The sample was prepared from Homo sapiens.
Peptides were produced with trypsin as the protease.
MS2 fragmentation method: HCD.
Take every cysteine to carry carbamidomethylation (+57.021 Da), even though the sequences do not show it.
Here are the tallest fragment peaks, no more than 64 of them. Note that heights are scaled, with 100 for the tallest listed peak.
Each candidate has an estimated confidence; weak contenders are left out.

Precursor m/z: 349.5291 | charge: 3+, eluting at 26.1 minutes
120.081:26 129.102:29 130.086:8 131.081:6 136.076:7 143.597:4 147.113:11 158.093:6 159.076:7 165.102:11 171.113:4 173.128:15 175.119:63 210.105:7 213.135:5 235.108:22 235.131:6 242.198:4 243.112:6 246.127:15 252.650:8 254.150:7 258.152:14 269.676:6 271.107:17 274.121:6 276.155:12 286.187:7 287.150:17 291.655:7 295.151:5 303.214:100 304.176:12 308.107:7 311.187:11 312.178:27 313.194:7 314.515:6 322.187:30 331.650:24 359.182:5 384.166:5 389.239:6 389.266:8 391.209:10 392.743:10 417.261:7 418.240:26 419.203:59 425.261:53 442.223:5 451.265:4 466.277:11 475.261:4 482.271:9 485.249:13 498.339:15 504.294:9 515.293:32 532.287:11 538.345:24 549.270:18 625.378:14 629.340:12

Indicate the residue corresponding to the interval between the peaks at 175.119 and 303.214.
That is a gap of 128.095, so it matches lysine (K) (residue mass 128.095).

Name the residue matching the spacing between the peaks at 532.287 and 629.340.
The peaks are 97.053 apart, matching proline (P) with residue mass 97.053.

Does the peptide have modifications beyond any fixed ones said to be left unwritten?
No modification to report.

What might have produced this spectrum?
1. DFRIPDKR: 99%

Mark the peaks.
y2 = 303.214 | y1 = 175.119 | b3 = 419.203 | y4 = 515.293 | immonium F = 120.081 | y3 = 418.240 | a2 = 235.108 | y4++ = 258.152 | internal FR = 304.176 | b5 = 629.340 | y7++ = 466.277 | b4 = 532.287 | y7+++ = 311.187 | a3 = 391.209 | y6++ = 392.743 | internal RIPD = 482.271 | a4 = 504.294 | b3++ = 210.105 | internal FRI = 417.261 | y2-NH3 = 286.187 | y1-NH3 = 158.093 | y2-NH3++ = 143.597